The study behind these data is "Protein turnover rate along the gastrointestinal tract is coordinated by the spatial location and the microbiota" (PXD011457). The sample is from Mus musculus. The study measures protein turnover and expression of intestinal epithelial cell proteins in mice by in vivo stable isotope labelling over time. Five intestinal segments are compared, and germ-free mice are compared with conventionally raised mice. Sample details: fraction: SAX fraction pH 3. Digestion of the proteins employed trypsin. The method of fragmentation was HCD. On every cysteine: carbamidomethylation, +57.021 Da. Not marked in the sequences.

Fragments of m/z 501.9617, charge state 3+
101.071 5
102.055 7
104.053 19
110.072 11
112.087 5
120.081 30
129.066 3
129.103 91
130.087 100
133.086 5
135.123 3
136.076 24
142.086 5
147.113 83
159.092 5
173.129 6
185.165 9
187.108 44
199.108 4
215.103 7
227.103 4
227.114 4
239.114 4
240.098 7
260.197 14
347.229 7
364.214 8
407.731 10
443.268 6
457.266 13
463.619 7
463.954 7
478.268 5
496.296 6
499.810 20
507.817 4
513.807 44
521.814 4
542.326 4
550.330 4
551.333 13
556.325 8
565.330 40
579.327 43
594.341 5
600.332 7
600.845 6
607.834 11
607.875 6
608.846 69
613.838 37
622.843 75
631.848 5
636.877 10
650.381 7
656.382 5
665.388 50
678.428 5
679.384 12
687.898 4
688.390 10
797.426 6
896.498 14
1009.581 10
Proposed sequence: DVSRLRSVLMSLK
Confidence: very strong
Mods: none
Formula: C64H118N20O19S
Calculated mass: 1502.8603 Da
Share of listed intensity explained: 60%
From protein: Clathrin light chain B (Cltb, Q6IRU5)
Taxon: Mus musculus
Precursor neutral mass: 1502.863 Da
Peak identities:
104.053	imm. M
112.087	imm. R-NH3
129.103	y1-H2O+
130.087	y1-NH3+
147.113	y1+
187.108	a2+
215.103	b2+
260.197	y2+
347.229	y3+
364.214	b6++
407.731	b7++
457.266	b8++
463.619	y12+++
463.954	y12+++ isotope
478.268	y4+
513.807	b9++
579.327	b10++
613.838	b11-H2O++
622.843	b11++
636.877	y11-NH3++
679.384	b12++
797.426	b7-NH3+
896.498	b8-NH3+
1009.581	b9-NH3+